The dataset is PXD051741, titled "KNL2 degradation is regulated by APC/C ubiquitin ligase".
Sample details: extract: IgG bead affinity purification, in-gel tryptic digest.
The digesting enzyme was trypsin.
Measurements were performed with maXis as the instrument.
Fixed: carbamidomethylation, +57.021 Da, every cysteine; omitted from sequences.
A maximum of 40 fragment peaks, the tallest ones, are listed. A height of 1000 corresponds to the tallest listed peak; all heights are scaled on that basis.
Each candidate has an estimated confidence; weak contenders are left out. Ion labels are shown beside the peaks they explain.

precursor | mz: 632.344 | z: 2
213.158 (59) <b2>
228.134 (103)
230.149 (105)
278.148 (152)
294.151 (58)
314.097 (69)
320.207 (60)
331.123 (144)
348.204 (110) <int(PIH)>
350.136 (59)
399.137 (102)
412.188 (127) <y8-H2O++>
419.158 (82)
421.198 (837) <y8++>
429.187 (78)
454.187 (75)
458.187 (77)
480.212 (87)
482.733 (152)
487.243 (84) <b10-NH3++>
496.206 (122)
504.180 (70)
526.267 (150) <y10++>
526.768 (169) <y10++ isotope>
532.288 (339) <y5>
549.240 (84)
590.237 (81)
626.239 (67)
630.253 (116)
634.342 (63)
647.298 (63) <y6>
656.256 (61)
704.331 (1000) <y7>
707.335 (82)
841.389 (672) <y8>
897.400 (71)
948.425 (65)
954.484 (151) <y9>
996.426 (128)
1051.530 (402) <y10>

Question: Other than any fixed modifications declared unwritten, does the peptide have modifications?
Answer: None.

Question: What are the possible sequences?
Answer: VLPIHGDGSNVR [very strong]

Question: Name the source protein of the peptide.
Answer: Trifunctional UDP-glucose 4,6-dehydratase/UDP-4-keto-6-deoxy-D-glucose 3,5-epimerase/UDP-4-keto-L-rhamnose-reductase RHM1 (RHM1, Q9SYM5), residues 212 to 223.

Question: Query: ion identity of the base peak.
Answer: m/z 704.331 represents y7, namely the last 7 residues (GDGSNVR), charge 1+.

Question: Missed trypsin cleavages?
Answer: Missed cleavages: none.

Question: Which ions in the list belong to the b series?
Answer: b2.